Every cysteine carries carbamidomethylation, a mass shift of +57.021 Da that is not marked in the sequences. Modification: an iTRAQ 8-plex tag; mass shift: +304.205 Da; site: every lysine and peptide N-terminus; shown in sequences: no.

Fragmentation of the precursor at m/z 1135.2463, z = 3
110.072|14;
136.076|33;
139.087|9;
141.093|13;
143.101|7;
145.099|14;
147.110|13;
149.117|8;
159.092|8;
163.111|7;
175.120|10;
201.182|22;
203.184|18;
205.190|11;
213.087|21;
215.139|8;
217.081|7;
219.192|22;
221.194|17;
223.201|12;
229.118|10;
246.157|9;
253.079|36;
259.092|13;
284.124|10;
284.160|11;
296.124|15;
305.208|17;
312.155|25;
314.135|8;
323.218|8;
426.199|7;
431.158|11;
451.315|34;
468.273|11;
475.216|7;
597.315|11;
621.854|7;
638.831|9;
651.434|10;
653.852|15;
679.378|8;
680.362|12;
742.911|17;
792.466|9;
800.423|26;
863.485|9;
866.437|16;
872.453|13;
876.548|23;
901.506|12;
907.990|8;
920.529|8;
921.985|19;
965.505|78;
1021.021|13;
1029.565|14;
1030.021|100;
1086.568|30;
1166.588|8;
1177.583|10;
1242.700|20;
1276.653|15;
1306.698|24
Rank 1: M(+15.99)IDWVPDVYTSVEELPADM(+15.99)PQSLK
Match probability: 90%
Modified residues: oxidation on M1 and oxidation on M19 | Formula: C138[13C]14H239N33[15N]2O48S2 | Calculated mass: 3402.7189 Da | Mass error: -0.5 ppm | Intensity explained: 35% | Bonds covered: 9 of 23 | Taxon: Penaeus vannamei | Observed mass: 3402.717 Da | Residues the ladder does not order: M1-D3, P6-D7, Y9-L15, P16-M19, P20-Q21, S22-L23
Fragment matches: 965.505 is b5, 451.315 is y1, 136.076 is immonium Y, 312.155 is VPD internal, 1306.698 is y9, 876.548 is y5, 1242.700 is y9-CH4SO, 866.437 is b4, 1276.653 is b8, 653.852 is y9++, 680.362 is b3, 901.506 is b5-CH4SO, 431.158 is PADM(+15.99) internal, 284.124 is PAD internal, 651.434 is y3, 1177.583 is b7, 159.092 is immonium W, 475.216 is PDVY internal, 621.854 is y9-CH4SO++

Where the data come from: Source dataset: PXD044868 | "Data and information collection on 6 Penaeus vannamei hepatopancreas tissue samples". In terms of species, the sample is from Penaeus vannamei. Recorded for this sample: material: hepatopancreas; treatment: white spot syndrome virus infection; time: 12 h post infection. The proteins were cleaved with trypsin. Acquisition was done on Q Exactive HF.